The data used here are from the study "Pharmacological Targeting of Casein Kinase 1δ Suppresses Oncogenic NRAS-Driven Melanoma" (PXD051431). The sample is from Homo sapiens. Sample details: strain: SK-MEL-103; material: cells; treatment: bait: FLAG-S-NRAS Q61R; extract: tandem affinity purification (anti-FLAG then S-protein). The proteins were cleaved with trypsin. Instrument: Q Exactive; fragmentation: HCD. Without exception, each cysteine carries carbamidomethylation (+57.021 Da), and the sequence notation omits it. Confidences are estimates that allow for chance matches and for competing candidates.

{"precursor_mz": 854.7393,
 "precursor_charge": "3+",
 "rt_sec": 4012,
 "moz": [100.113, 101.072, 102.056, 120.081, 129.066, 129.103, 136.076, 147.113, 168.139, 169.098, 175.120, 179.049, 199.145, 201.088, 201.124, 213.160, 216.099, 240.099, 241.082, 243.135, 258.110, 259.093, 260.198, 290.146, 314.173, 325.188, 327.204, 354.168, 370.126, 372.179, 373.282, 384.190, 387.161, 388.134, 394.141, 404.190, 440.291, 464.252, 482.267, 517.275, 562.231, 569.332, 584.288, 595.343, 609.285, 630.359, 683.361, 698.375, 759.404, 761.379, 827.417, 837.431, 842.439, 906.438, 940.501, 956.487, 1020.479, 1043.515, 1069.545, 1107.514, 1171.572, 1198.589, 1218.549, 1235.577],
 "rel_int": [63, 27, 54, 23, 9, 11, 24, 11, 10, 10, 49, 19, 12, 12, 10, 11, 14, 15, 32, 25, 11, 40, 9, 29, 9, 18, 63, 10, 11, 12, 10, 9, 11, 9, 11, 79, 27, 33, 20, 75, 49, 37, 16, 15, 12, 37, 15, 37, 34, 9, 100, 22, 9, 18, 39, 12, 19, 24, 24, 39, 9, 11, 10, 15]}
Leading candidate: no reliable match
Precursor neutral mass: 2561.196 Da